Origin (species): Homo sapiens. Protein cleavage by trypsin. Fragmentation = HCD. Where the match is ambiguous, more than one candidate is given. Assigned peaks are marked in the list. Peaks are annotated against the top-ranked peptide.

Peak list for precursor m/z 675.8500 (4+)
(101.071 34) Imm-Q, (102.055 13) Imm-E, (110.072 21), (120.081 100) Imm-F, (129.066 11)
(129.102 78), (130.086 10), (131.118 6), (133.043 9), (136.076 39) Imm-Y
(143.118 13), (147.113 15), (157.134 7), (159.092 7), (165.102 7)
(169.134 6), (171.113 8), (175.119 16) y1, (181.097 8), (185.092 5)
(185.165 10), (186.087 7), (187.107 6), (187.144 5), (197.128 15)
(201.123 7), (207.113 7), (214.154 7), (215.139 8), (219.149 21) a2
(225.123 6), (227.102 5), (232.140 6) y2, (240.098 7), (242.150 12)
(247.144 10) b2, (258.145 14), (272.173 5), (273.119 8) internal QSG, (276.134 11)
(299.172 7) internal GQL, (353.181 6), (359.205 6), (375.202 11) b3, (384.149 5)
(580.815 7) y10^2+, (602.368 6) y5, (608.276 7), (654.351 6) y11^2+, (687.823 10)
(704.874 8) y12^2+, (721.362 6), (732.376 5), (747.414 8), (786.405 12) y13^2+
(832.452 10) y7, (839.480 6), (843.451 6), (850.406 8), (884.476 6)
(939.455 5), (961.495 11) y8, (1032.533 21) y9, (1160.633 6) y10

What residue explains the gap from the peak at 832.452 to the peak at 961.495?
Here the gap is 129.043, a match for glutamate (E) with its residue mass of 129.043.

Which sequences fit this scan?
VFQLQQSGQLYTFKAETEELKGR
Probability correct: 0.90

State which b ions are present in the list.
b2 and b3.